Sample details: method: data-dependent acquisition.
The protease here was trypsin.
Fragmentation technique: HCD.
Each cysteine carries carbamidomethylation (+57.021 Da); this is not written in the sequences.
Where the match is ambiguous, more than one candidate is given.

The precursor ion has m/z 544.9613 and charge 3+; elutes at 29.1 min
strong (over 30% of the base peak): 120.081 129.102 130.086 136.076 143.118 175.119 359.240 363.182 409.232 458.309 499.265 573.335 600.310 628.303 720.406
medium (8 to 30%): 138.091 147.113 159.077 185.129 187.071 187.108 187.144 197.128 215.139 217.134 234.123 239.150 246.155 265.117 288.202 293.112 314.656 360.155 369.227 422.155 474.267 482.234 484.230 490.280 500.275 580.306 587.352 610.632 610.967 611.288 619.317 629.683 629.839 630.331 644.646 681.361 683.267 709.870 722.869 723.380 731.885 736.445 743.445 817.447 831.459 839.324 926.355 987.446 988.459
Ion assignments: -
Candidates, best first: no confident match
Precursor neutral mass: 1631.862 Da